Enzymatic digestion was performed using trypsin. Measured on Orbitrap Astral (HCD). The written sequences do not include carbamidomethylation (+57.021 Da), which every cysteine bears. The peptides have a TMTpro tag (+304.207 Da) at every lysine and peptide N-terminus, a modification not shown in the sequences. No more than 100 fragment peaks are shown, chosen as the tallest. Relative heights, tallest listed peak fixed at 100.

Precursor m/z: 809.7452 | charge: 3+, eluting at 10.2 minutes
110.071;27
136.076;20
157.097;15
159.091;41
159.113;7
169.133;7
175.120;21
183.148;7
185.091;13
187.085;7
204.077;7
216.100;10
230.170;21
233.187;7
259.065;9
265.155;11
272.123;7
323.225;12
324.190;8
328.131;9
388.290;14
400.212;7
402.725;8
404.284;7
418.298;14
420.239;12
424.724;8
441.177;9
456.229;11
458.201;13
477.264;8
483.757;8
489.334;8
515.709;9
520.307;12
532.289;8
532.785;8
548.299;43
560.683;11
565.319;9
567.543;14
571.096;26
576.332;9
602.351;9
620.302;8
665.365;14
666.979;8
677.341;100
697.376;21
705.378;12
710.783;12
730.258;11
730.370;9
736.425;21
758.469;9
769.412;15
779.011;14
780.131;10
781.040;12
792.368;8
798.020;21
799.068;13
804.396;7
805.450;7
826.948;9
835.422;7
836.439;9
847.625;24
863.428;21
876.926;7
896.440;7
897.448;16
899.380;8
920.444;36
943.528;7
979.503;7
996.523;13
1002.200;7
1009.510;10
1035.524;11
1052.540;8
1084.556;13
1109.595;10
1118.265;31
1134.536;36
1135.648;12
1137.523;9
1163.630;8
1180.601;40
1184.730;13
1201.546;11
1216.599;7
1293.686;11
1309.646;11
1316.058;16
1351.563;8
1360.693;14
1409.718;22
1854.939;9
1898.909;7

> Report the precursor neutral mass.
That works out to 2426.214 Da: (m/z − 1.00728) × 3.

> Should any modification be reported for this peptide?
Modifications to report: none.

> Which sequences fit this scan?
DGAEWGVDLPSVEAQLGSHR, firm, 99%

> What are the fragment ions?
175.120 -> y1+ | 456.229 -> y4+ | 697.376 -> y6+ | 897.448 -> y8+ | 996.523 -> y9+ | 1180.601 -> y11+ | 1293.686 -> y12+ | 420.239 -> b1+ | 477.264 -> b2+ | 548.299 -> b3+ | 677.341 -> b4+ | 863.428 -> b5+ | 920.444 -> b6+ | 1134.536 -> b8+ | 979.503 -> y9-NH3+ | 520.307 -> a3+ | 835.422 -> a5+ | 272.123 -> internal-GVD | 458.201 -> internal-WGVD | 110.071 -> immonium H | 159.091 -> immonium W

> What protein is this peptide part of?
Plectin (PLEC, Q15149), residues 677 to 696.

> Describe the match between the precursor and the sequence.
By calculation the m/z is 809.7456, which means an error of -0.5 ppm.